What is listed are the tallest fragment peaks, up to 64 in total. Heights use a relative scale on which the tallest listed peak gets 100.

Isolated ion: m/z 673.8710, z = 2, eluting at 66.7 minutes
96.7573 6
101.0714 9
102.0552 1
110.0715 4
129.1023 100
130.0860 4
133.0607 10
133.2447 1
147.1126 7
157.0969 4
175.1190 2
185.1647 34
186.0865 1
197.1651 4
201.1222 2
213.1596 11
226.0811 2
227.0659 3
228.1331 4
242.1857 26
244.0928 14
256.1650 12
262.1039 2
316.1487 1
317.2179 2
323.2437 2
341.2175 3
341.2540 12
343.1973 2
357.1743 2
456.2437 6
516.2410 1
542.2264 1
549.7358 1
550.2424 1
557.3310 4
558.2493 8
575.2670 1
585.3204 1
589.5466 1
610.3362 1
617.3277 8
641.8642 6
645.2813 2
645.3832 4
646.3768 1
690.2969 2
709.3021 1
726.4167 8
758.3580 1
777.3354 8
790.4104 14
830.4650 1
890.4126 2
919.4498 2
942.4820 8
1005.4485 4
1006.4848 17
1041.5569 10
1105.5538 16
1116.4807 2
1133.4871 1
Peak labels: imm Q 101.0714, imm E 102.0552, y1-H2O 129.1023, y1-NH3 130.0860, y1 147.1126, b2 242.1857, VSE internal 316.1487, y3 317.2179, b3-H2O 323.2437, b3 341.2540, b5 557.3310, y11^2 617.3277, y7-CH4SO 726.4167, y7 790.4104, y8 919.4498, y9-CH4SO 942.4820, y9 1006.4848, y10-CH4SO 1041.5569, y10 1105.5538
Ranking:
1. IKVSEPM[Oxidation]QTGIK: 99%
Mods: oxidation on M7
Error: -0.1 ppm
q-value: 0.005
Residues whose order the peaks leave open: P6-T9, G10-I11

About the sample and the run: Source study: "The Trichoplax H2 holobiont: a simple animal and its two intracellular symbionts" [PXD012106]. Organism(s): Trichoplax sp. H2. Proteolysis: trypsin. Spectra were recorded on Q Exactive using HCD fragmentation.